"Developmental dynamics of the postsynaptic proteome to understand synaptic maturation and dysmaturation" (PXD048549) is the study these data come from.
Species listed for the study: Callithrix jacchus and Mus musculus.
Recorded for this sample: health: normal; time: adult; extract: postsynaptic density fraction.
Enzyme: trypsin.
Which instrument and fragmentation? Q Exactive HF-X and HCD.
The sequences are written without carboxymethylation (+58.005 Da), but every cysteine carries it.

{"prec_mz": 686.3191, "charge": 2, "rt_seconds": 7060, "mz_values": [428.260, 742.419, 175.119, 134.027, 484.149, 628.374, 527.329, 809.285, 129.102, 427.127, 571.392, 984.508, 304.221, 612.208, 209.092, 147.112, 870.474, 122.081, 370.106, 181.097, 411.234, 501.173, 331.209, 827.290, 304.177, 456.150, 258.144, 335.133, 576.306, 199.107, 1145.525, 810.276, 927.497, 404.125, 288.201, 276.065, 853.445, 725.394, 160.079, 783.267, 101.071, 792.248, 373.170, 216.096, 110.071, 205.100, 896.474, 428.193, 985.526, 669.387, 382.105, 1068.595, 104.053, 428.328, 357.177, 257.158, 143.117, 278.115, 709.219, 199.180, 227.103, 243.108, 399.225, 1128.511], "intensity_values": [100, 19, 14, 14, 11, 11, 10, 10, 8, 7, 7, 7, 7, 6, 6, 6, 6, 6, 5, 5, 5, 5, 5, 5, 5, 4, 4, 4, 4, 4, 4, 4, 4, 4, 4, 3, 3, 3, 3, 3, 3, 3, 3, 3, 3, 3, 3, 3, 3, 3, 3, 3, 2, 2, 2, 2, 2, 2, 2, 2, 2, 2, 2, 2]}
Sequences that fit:
  EPCGGQNTVPGVR [confident, 99%]
Elemental formula: C55H90N18O21S
Calculated mass: 1370.6249 Da
Matched intensity: 65%
Cleavages seen: 10 of 12
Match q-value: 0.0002
Stretches of unproven order: E1-P2, G11-V12
Peak labels: y1 +R = 175.119, y3 +GV = 331.209, y4 +P = 428.260, y5 +V = 527.329, y6 +T = 628.374, y7 +N = 742.419, y8 +Q = 870.474, y9 +G = 927.497, y10 +G = 984.508, y11 +C = 1145.525, b2 +EP = 227.103, y2-17 = 257.158, y4-17 = 411.234, y7-17 = 725.394, y8-17 = 853.445, y11-17 = 1128.511, b2-18 = 209.092, b3-18 = 370.106, b4-18 = 427.127, b5-18 = 484.149, b6-18 = 612.208, b8-18 = 827.290, a2 = 199.107, int(NT) = 216.096, int(QN) = 243.108, int(CGG) = 276.065, int(CGGQ) = 404.125, int(PCGGQ) = 501.173, immonium Q = 101.071